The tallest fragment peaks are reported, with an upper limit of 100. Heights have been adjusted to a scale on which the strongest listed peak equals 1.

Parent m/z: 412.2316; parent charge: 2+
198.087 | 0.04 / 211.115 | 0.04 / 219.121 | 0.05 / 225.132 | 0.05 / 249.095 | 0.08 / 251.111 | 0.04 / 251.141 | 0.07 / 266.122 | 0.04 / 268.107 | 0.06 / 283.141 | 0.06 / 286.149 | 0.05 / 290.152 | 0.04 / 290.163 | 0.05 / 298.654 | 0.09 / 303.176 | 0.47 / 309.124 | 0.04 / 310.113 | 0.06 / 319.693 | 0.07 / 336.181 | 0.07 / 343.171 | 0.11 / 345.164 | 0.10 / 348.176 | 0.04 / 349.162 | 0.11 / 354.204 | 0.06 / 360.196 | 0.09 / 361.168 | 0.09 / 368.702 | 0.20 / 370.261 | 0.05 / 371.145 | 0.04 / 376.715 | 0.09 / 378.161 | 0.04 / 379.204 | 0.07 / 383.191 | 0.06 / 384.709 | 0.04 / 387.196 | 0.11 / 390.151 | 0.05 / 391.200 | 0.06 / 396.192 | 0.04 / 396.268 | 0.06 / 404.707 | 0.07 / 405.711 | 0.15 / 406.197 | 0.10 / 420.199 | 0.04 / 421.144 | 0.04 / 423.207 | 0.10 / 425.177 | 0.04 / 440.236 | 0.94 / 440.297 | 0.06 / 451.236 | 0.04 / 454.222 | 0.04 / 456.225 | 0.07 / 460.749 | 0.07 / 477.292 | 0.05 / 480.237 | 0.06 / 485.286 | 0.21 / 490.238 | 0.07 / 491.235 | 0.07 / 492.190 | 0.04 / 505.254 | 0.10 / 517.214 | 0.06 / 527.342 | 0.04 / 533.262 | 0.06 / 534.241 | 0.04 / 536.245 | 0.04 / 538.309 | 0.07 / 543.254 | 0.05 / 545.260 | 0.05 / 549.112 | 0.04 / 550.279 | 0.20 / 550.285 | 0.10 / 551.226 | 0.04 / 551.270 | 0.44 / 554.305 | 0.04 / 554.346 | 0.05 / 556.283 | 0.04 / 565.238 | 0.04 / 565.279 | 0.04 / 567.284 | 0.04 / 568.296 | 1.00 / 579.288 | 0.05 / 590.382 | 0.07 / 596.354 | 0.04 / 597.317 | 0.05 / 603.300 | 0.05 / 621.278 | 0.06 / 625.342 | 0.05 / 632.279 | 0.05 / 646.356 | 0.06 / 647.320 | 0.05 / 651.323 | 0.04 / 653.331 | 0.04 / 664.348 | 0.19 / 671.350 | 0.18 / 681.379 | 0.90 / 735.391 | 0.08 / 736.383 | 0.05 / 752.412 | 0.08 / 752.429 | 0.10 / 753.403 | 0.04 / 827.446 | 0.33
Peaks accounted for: y(2)-NH3 at 286.149 | y(2) at 303.176 | y(6)^2 at 376.715 | y(3)-NH3 at 423.207 | y(3) at 440.236 | y(4)-H2O at 550.285 | y(4)-NH3 at 551.270 | y(4) at 568.296 | y(5)-NH3 at 664.348 | y(5) at 681.379 | y(6)-NH3 at 735.391 | y(6) at 752.412
Ranking:
1) AALQHQR	secure, 99%
Calculated monoisotopic mass: 822.4460 Da
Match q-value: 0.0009
Source protein: Transketolase (CCNA_03735, A0A0H3CFS6)
Species: Caulobacter vibrioides
Order taken from the database: Q6-R7

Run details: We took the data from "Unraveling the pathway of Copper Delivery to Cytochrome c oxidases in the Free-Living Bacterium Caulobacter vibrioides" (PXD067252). The sample under study is from Caulobacter vibrioides NA1000. Sample details: strain: NA1000; material: whole cells. Proteins were proteolysed with trypsin. What were the spectra measured on? timsTOF Pro.